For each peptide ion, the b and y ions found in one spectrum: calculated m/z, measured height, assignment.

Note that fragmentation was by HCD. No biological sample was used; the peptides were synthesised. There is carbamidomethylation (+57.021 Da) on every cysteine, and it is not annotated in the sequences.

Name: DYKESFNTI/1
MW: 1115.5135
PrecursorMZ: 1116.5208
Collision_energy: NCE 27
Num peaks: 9
407.193 259 b3
536.235 999 b4
623.267 500 b5
710.336 127 y6
770.336 622 b6
838.430 336 y7
884.378 495 b7
985.426 361 b8
1001.494 341 y8

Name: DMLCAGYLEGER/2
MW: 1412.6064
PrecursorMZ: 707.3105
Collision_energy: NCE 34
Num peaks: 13
175.119 878 y1
247.075 999 b2
304.162 30 y2
360.159 288 b3
361.183 333 y3
490.226 221 y4
527.735 33 y9^2+
603.310 342 y5
766.373 237 y6
823.394 936 y7
894.432 937 y8
1054.462 896 y9
1167.546 176 y10

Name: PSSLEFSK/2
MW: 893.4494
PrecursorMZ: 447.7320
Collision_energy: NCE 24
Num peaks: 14
147.113 156 y1
185.092 456 b2
234.145 108 y2
272.124 65 b3
381.213 185 y3
385.208 45 b4
399.206 16 y7^2+
510.256 203 y4
514.251 101 b5
623.340 116 y5
661.319 53 b6
710.372 667 y6
748.351 34 b7
797.404 999 y7

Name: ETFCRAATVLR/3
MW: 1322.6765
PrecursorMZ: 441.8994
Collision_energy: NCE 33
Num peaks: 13
175.119 443 y1
194.139 12 y3^2+
231.098 23 b2
244.663 11 y4^2+
288.203 276 y2
387.271 257 y3
393.751 395 y7^2+
473.766 999 y8^2+
488.319 570 y4
547.300 993 y9^2+
559.356 199 y5
597.824 212 y10^2+
630.393 138 y6

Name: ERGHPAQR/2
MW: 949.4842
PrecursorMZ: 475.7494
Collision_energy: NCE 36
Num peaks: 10
175.119 999 y1
286.151 205 b2
289.146 47 b5^2+
388.694 56 b7^2+
411.228 413 y7^2+
471.267 653 y4
480.231 410 b4
648.321 81 b6
665.348 351 y6
776.380 84 b7

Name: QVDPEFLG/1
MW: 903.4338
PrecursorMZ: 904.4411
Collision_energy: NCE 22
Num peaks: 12
189.123 3 y2
228.134 17 b2
336.192 42 y3
343.161 80 b3
440.214 9 b4
465.234 6 y4
562.287 951 y5
569.257 199 b5
677.314 321 y6
716.325 580 b6
776.383 8 y7
829.409 999 b7

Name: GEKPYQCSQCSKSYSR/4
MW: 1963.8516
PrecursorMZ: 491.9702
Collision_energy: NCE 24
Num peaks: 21
187.071 168 b2
315.166 16 b3
352.174 116 b6^2+
368.170 16 y9^3+
412.219 31 b4
421.513 57 y10^3+
432.189 34 b7^2+
444.206 62 y7^2+
464.199 68 y11^3+
508.235 101 y8^2+
512.246 43 y4
550.905 130 y13^3+
551.751 474 y9^2+
575.282 118 b5
593.603 568 y14^3+
631.766 999 y10^2+
636.617 34 y15^3+
695.796 31 y11^2+
703.341 50 b6
825.854 22 y13^2+
887.404 24 y7

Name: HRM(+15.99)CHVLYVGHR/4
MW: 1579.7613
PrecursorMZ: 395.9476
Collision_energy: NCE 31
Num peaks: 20
156.593 64 y2^2+
175.119 382 y1
185.103 54 y3^2+
234.638 44 y4^2+
246.769 24 b5^3+
294.167 30 b2
301.120 21 b4^2+
312.178 142 y2
316.169 23 y5^2+
369.199 999 y3
369.650 676 b5^2+
419.184 716 b6^2+
468.268 351 y4
469.557 20 b11^3+
475.726 539 b7^2+
557.258 172 b8^2+
631.331 251 y5
644.308 50 y10^2+
738.292 106 b5
744.415 42 y6

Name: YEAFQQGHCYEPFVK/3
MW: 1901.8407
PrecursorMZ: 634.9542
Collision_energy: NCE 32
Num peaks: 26
147.113 311 y1
197.128 43 y3^2+
246.181 260 y2
293.113 827 b2
364.150 243 b3
393.250 50 y3
490.302 656 y4
540.253 62 y8^2+
561.227 34 b9^2+
568.763 74 y9^2+
619.345 71 y5
632.793 90 y10^2+
639.277 14 b5
696.822 109 y11^2+
707.280 19 b11^2+
770.356 354 y12^2+
782.408 91 y6
805.875 999 y13^2+
829.341 41 b13^2+
870.396 294 y14^2+
942.439 203 y7
1079.498 98 y8
1121.447 251 b9
1136.519 214 y9
1264.578 98 y10
1392.636 18 y11

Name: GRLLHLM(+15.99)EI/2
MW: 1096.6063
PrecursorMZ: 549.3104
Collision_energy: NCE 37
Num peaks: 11
132.102 108 y1
214.130 77 b2
289.182 728 b5^2+
327.214 75 b3
345.724 458 b6^2+
408.180 104 y3
419.242 267 b7^2+
440.298 252 b4
483.763 59 b8^2+
577.357 999 b5
690.441 220 b6

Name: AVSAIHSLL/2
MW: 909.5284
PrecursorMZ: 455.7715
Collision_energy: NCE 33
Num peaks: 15
132.102 260 y1
171.113 999 b2
245.186 28 y2
258.145 78 b3
290.166 56 b6^2+
329.182 29 b4
332.218 15 y3
442.266 20 b5
469.277 950 y4
579.325 48 b6
582.361 222 y5
653.398 111 y6
666.357 96 b7
740.430 846 y7
839.499 21 y8

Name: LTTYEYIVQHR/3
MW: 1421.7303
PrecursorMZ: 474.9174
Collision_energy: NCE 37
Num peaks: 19
156.593 5 y2^2+
175.119 396 y1
215.139 127 b2
220.622 3 y3^2+
270.156 40 y4^2+
312.178 273 y2
326.698 36 y5^2+
408.230 56 y6^2+
440.236 538 y3
472.751 26 y7^2+
539.305 999 y4
554.283 28 y8^2+
604.807 5 y9^2+
608.293 4 b5
652.389 565 y5
815.452 694 y6
944.495 514 y7
1107.558 155 y8
1208.606 6 y9

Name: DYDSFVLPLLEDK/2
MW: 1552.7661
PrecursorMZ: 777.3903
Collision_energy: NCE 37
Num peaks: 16
147.113 74 y1
262.140 229 y2
279.098 459 b2
391.182 187 y3
394.124 231 b3
481.157 83 b4
504.266 376 y4
617.350 78 y5
628.225 61 b5
714.403 999 y6
727.293 22 b6
827.487 348 y7
926.556 185 y8
1073.624 66 y9
1160.656 44 y10
1275.683 44 y11

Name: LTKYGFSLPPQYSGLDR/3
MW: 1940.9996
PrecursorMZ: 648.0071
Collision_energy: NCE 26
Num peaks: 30
175.119 27 y1
215.139 15 b2
290.146 2 y2
343.234 5 b3
355.677 5 y6^2+
399.213 5 b7^2+
403.230 3 y3
419.706 3 y7^2+
455.755 9 b8^2+
460.251 24 y4
468.233 90 y8^2+
504.282 9 b9^2+
506.297 7 b4
516.759 999 y9^2+
547.283 51 y5
552.808 4 b10^2+
563.319 3 b5
573.301 8 y10^2+
616.837 7 b11^2+
698.369 6 b12^2+
710.347 83 y6
797.419 59 b7
838.405 37 y7
864.441 14 y15^2+
910.503 162 b8
914.965 7 y16^2+
935.458 232 y8
1007.556 4 b9
1032.511 102 y9
1232.667 4 b11